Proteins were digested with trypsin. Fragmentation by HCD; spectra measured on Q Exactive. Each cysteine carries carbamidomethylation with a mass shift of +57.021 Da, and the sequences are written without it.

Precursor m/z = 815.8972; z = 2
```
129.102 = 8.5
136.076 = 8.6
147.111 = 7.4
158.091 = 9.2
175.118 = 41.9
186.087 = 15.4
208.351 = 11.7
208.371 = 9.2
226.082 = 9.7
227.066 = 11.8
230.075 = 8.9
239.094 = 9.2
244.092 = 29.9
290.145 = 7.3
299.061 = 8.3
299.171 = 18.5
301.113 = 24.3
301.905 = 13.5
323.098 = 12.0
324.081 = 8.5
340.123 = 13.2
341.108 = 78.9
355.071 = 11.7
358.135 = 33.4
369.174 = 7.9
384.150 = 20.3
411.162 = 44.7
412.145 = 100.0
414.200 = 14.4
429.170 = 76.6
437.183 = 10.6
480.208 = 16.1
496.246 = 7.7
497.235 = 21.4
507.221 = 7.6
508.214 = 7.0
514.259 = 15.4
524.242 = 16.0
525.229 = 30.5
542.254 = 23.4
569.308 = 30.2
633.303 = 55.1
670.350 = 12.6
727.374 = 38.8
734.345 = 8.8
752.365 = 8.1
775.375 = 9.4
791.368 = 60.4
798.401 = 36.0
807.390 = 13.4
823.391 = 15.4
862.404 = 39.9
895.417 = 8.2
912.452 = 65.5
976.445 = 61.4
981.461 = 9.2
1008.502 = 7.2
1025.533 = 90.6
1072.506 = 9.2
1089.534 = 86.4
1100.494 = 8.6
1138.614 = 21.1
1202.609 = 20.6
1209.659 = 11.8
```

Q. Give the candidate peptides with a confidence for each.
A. QDNAILNAGTPVM(ox)DR (near certain)

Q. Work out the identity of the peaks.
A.
412.145 b4-NH3
1025.533 y10-CH4SO
1089.534 y10
341.108 b3-NH3
429.170 b4
912.452 y9-CH4SO
976.445 y9
791.368 y7
633.303 y5
411.162 b4-H2O
175.118 y1
862.404 y8
727.374 y7-CH4SO
798.401 y8-CH4SO
358.135 b3
525.229 b5-NH3
244.092 b2
301.113 internal-DNA
542.254 b5
1138.614 y11-CH4SO
1202.609 y11
299.171 internal-NAI
480.208 y9-NH3 2+
524.242 b5-H2O
823.391 b8-NH3
514.259 a5
186.087 internal-NA
807.390 parent-NH3 2+
340.123 b3-H2O
670.350 y6-CH4SO
1209.659 y12-CH4SO
227.066 b2-NH3
437.183 y3
226.082 b2-H2O
1072.506 y10-NH3
158.091 y1-NH3
981.461 b10-NH3
230.075 internal-DN
734.345 y6
752.365 b7-NH3
290.145 y2